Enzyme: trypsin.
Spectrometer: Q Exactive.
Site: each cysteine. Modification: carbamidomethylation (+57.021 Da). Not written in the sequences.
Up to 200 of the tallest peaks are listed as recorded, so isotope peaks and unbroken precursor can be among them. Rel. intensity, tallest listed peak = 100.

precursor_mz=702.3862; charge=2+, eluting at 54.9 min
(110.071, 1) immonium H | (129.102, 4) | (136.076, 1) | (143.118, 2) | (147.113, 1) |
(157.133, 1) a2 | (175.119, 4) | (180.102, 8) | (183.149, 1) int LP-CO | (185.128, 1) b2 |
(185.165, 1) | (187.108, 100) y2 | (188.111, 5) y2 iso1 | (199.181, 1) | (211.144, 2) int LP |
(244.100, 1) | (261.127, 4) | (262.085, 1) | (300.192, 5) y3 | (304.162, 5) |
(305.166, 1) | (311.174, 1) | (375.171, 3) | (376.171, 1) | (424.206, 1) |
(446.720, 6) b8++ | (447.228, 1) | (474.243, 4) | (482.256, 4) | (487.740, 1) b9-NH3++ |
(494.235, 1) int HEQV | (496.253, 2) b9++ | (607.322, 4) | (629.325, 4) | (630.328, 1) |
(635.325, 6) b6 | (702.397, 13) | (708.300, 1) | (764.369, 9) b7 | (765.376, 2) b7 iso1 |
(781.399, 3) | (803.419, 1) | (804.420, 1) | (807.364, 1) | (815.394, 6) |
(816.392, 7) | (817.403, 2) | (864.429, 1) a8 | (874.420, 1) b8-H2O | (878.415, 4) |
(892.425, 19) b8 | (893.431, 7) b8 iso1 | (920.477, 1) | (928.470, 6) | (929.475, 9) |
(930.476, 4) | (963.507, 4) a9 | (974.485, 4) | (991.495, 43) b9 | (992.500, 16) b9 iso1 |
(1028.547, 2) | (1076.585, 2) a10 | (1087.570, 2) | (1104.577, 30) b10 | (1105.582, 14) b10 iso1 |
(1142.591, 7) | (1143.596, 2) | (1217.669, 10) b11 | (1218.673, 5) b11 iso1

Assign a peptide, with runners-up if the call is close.
  IANAQHEQVILPA (99%)

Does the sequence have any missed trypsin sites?
There are none.